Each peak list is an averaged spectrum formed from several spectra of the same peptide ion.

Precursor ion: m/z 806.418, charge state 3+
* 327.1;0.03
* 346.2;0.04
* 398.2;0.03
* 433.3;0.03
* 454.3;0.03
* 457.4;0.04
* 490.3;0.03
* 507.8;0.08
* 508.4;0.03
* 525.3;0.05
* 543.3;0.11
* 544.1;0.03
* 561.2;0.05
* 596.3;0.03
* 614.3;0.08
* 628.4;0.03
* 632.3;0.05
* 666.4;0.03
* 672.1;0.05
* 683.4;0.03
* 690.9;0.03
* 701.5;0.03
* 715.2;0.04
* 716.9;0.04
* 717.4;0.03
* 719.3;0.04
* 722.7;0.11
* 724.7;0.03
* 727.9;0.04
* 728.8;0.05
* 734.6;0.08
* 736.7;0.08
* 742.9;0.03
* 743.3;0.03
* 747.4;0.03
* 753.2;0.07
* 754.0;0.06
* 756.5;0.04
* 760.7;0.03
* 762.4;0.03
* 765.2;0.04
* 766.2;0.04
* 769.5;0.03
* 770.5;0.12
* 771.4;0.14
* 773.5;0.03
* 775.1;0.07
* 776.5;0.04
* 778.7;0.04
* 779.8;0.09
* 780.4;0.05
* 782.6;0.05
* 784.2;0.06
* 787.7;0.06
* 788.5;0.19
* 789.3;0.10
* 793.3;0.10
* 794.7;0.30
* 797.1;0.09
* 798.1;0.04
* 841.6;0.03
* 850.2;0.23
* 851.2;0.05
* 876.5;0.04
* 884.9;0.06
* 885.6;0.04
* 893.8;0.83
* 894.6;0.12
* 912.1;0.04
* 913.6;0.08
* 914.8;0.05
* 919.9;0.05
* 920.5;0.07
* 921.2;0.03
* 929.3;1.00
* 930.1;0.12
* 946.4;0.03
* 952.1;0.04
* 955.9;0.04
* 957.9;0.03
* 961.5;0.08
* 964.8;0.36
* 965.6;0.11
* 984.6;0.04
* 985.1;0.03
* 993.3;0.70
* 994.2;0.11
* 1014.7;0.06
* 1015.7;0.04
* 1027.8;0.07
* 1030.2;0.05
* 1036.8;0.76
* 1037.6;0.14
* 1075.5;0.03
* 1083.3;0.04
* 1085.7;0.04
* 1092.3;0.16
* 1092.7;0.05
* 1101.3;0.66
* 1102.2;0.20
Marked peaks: 717.4 = y6, 913.6 = y8 +PV, 1014.7 = y9 +T, 1085.7 = y10 +A, 736.7 = y14++, 793.3 = y15++ +L, 850.2 = y16++ +N, 893.8 = y17++ +S, 929.3 = y18++ +A, 964.8 = y19++ +A, 993.3 = y20++ +G, 1036.8 = y21++ +S, 1101.3 = y22++ +E, 346.2 = b3 +SEE, 433.3 = b4 +S, 490.3 = b5 +G, 561.2 = b6 +A, 632.3 = b7 +A, 719.3 = b8 +S, 946.4 = b10 +NL, 1075.5 = b11 +E, 1092.3 = y22-H2O++, 543.3 = b6-H2O or y10++
Candidate peptides: {"SEESGAASNLESGLATPVVETLKK": 0.99}
Modifications: none
Elemental formula: C102H173N27O40
Bond coverage: 14 of 23
Source protein: ATP-dependent 6-phosphofructokinase (pfk1, O42938)
Position in protein: 160-183
Protein's organism: Schizosaccharomyces pombe

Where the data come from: The biological source of the sample is Schizosaccharomyces pombe. The method of fragmentation was CID. Fragment m/z values are accurate only to about 0.5.